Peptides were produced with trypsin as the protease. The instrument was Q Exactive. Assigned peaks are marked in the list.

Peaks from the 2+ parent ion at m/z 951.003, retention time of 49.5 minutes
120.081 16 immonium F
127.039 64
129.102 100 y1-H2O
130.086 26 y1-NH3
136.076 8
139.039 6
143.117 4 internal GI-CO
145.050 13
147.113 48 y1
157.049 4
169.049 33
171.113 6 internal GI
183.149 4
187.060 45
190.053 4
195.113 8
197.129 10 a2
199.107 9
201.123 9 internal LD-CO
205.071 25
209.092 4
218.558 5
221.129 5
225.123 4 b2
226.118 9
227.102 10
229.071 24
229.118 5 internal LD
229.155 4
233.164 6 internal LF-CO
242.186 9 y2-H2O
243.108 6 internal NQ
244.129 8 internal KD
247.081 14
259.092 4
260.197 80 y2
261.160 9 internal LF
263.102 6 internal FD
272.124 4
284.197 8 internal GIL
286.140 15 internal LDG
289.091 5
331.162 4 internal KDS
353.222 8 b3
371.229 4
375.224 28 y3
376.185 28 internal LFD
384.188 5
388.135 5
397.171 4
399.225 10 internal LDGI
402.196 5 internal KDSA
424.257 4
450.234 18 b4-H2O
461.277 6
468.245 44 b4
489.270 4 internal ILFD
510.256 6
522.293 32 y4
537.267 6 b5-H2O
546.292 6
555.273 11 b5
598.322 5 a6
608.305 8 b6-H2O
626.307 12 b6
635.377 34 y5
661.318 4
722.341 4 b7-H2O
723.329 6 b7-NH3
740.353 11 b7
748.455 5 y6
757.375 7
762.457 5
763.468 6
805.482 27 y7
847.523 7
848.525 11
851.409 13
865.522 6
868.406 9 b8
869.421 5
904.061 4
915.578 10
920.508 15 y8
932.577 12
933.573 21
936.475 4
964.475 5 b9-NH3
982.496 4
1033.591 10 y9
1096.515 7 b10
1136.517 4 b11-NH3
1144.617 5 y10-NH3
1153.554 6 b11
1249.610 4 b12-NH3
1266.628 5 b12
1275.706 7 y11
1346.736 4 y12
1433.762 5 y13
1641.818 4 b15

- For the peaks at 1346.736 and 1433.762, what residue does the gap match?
  The spacing of 87.026 matches serine (S), whose residue mass is 87.032.

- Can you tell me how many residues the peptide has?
  17 amino acid residues.

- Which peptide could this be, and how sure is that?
  [Gln->pyro-Glu]-QIKDSANQLDGILFDIK (confidence 0.99)